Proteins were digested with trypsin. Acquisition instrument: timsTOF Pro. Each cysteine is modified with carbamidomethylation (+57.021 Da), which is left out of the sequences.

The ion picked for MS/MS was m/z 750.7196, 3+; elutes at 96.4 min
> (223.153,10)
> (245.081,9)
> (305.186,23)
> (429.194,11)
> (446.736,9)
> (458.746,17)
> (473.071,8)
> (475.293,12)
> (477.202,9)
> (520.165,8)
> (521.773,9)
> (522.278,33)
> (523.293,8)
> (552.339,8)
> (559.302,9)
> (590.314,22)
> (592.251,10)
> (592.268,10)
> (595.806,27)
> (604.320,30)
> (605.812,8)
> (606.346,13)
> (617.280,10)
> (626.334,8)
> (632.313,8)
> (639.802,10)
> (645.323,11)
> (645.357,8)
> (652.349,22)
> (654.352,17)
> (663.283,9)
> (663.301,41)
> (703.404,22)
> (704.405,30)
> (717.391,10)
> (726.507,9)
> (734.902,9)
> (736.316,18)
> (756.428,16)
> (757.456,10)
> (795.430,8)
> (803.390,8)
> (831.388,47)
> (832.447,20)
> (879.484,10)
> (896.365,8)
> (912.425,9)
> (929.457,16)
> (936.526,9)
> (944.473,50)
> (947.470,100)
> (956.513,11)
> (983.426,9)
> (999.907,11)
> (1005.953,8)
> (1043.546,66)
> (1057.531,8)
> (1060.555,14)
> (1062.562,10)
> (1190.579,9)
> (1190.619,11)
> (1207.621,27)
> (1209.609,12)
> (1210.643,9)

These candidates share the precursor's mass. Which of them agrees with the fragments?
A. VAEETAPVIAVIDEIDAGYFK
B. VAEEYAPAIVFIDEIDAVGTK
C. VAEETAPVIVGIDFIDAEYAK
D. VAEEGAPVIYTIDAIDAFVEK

B - VAEEYAPAIVFIDEIDAVGTK.

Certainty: high, 99%
Explained peaks: 305.186 = y3 | 429.194 = b4 | 475.293 = y5 | 521.773 = y10-H2O^2 | 590.314 = y6 | 592.268 = b5 | 595.806 = y11-NH3^2 | 604.320 = y11^2 | 645.323 = y12-NH3^2 | 663.301 = b6 | 703.404 = y7 | 831.388 = b8 | 832.447 = y8 | 929.457 = y9-H2O | 944.473 = b9 | 947.470 = y9 | 1043.546 = b10 | 1060.555 = y10 | 1190.579 = y11-NH3 | 1190.619 = b11 | 1207.621 = y11